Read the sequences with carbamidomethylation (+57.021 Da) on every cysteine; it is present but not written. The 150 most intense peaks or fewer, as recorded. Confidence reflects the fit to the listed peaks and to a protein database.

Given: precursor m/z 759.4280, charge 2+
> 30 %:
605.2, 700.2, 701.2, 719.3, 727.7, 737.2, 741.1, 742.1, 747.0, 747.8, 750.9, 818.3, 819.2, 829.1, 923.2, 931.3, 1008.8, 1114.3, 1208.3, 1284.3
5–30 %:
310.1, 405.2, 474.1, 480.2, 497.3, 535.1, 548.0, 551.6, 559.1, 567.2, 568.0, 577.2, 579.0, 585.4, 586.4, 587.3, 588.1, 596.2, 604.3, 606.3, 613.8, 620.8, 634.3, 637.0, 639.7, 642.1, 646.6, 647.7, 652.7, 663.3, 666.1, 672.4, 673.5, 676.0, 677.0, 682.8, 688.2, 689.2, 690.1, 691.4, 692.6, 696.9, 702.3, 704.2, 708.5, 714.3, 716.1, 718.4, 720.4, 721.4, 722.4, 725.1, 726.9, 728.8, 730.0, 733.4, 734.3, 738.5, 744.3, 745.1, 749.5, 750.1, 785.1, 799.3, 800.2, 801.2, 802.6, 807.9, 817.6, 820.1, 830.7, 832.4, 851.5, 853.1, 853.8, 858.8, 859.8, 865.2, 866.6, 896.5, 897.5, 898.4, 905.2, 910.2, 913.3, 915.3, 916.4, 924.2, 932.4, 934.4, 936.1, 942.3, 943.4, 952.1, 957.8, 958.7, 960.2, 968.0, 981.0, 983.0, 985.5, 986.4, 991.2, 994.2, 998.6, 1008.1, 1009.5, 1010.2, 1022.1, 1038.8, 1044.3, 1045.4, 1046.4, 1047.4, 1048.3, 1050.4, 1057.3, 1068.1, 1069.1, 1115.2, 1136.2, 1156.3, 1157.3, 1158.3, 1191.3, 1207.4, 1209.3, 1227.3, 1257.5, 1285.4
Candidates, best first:
#1 NPVYIIVNPGIYR (99%)
Error: +0.8 ppm | Matched intensity: 16% | Bond coverage: 6 of 12 | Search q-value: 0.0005 | Observed mass: 1516.841 Da | Order taken from the database: N1-V3, P9-R13
Assigned peaks:
- b4+, 474.1
- a5+, 559.1
- y5+, 605.2
- b6+, 700.2
- y6+, 719.3
- y6+ M+1, 720.4
- b7+, 799.3
- b7+ M+1, 800.2
- y7+, 818.3
- y7+ M+1, 819.2
- b8+, 913.3
- y8+, 931.3
- y8+ M+1, 932.4
- y9+, 1044.3
- y9+ M+1, 1045.4
- y10+, 1207.4

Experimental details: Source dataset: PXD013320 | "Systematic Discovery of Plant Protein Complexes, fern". This sample is of Ceratopteris richardii origin. Conditions of this sample: run type: fraction series; material: frond extract; extract: native extract, size exclusion chromatography. For digestion, trypsin was used. Recorded on Orbitrap Fusion. Fragment m/z values are accurate only to about 0.5.